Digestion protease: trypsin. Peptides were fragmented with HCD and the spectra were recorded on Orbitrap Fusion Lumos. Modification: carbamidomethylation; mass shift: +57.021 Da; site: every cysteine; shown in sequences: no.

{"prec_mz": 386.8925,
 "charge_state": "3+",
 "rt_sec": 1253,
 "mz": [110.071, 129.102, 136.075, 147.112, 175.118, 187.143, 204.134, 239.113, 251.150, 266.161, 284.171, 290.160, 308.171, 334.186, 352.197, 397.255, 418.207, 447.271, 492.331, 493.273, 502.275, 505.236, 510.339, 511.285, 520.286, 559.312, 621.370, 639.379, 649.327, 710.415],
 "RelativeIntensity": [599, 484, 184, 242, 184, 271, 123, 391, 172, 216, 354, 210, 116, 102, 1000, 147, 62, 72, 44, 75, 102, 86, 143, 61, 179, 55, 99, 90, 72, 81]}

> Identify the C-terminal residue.
K = lysine.

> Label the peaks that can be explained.
| m/z | ion |
|---|---|
| 147.112 | y1+ +K |
| 284.171 | y2+ +H |
| 397.255 | y3+ +L |
| 510.339 | y4+ +L |
| 639.379 | y5+ +E |
| 710.415 | y6+ +A |
| 239.113 | b2+ +HT |
| 352.197 | b3+ +L |
| 520.286 | b5+ +PA |
| 649.327 | b6+ +E |
| 129.102 | y1-H2O+ |
| 266.161 | y2-H2O+ |
| 492.331 | y4-H2O+ |
| 621.370 | y5-H2O+ |
| 334.186 | b3-H2O+ |
| 502.275 | b5-H2O+ |
| 251.150 | int(LH) |
| 493.273 | int(ELLH) |
| 110.071 | imm H |

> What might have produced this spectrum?
HTLPAELLHK - 0.99

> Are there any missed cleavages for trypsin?
No missed sites.